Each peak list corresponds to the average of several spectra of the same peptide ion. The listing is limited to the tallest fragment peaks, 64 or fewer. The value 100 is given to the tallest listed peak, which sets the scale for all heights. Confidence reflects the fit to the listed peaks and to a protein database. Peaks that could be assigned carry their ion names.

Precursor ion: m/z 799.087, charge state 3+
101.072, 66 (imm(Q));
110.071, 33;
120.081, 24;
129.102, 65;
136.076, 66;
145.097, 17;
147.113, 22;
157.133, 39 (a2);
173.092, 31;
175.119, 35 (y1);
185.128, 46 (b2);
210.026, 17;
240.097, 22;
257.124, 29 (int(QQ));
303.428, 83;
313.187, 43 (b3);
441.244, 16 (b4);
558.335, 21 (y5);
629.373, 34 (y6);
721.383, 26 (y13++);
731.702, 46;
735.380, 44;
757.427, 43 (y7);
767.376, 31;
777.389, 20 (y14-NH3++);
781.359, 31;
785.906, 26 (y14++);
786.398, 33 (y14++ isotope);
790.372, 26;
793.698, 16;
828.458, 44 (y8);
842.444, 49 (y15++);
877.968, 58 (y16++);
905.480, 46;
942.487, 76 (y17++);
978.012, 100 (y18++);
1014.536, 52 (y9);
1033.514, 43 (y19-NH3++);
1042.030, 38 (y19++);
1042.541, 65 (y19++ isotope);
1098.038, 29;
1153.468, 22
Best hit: LAQQAEALENQGKWAQAAALQR (0.99)
Molecular formula: C103H167N33O33
Monoisotopic mass: 2394.2404 Da
Cleavages seen: 14 of 21
Protein's organism: Escherichia coli
Order not fixed by the main ion series: L1-A2, N10-K13, A18-Q21

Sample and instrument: organism=Escherichia coli. Ions fragmented via HCD.